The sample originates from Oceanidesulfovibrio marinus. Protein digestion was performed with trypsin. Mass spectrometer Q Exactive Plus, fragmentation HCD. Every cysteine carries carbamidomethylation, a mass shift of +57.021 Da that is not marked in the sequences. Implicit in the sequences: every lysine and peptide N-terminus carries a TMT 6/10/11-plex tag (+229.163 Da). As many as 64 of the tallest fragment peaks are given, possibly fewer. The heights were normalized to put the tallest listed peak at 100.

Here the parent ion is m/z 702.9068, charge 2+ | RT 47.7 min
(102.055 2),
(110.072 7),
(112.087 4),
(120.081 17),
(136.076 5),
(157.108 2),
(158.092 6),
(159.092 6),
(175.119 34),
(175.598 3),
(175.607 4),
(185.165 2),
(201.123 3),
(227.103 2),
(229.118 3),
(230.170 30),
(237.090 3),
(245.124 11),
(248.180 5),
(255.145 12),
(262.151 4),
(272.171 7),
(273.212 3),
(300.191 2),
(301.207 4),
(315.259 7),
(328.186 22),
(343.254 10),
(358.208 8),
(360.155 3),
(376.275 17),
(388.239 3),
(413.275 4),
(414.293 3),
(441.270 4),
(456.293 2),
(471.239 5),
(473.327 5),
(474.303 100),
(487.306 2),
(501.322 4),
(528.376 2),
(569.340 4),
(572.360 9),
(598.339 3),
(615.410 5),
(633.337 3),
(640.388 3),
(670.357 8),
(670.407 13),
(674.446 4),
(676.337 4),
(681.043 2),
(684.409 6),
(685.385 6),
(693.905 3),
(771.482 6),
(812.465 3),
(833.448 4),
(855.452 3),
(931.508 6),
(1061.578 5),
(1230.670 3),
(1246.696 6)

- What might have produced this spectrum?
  {"ASLAPFDVLSR": "firm"}

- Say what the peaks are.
  112.09 (immonium R-NH3) | 120.08 (immonium F) | 157.11 (y1-H2O) | 158.09 (y1-NH3) | 175.12 (y1) | 201.12 (SL internal) | 230.17 (cleaved tag) | 245.12 (y2-NH3) | 262.15 (y2) | 273.21 (a1) | 300.19 (VLS internal) | 301.21 (b1) | 328.19 (DVL internal) | 358.21 (y3-NH3) | 360.16 (PFD internal) | 388.24 (b2) | 456.29 (y4-H2O) | 473.33 (a3) | 474.30 (y4) | 501.32 (b3) | 572.36 (b4) | 693.91 (precursor-H2O(2+)) | 833.45 (y7) | 931.51 (b7)